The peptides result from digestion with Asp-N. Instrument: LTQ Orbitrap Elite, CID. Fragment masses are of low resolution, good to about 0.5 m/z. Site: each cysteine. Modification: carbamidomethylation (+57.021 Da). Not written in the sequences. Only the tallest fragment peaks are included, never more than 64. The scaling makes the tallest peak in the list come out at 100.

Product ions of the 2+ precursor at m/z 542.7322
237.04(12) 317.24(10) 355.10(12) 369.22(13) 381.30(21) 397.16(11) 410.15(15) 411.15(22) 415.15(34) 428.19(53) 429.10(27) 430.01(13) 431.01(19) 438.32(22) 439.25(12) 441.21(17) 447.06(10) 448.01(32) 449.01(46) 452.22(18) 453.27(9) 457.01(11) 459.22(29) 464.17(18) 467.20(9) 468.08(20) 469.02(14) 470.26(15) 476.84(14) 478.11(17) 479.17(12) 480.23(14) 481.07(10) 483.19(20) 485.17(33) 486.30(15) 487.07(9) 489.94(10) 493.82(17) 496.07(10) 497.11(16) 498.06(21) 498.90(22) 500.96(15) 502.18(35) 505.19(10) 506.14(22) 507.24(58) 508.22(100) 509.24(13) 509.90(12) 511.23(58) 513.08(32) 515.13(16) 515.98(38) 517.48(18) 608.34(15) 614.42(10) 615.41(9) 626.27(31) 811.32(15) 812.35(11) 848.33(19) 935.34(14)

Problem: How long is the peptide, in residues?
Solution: It has 11 residues.

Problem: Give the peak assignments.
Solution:
ion	m/z
y2	237.04
b5-H2O	441.21
y4	452.22
b5	459.22
y10^2+	485.17
y6	626.27
y8	811.32
b9	848.33
b10	935.34

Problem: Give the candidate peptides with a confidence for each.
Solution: DGTGQSSSKSM
Reliability: 99%

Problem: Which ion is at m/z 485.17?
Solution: Peak at m/z 485.17, assigned y10^2+: the last 10 residues (GTGQSSSKSM), charge 2+.

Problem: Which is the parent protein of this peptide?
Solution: Urease (ure1, O00084), residues 320 to 330.